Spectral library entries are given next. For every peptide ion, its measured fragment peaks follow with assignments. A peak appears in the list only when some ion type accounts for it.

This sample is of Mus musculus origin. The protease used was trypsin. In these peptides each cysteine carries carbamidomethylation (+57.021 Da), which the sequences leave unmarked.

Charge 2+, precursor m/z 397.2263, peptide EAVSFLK
120.081 | 0.73 (imm F)
129.102 | 0.36 (y1-H2O)
130.086 | 0.26 (y1-NH3)
147.113 | 0.52 (y1)
173.092 | 0.13 (a2)
183.076 | 0.18 (b2-H2O)
260.197 | 0.38 (y2)
407.265 | 0.20 (y3)
494.297 | 1.00 (y4)
593.362 | 0.30 (y5)
How sure: 0.99

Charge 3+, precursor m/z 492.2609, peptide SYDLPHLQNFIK
110.072 | 0.09 (imm H)
120.081 | 0.70 (imm F)
129.102 | 0.22 (y1-H2O)
130.087 | 0.12 (y1-NH3)
136.076 | 0.84 (imm Y)
147.113 | 0.20 (y1)
223.107 | 1.00 (a2)
235.119 | 0.12 (int PH)
242.148 | 0.06 (int LQ)
251.101 | 0.07 (b2)
379.208 | 0.05 (int HLQ)
450.259 | 0.21 (y7(2+))
498.785 | 0.44 (y8(2+))
590.304 | 0.05 (int PHLQN)
612.840 | 0.11 (y10(2+))
649.362 | 0.05 (y5)
737.369 | 0.07 (int PHLQNF)
762.451 | 0.19 (y6)
899.511 | 0.09 (y7)
996.562 | 0.10 (y8)
How sure: 0.99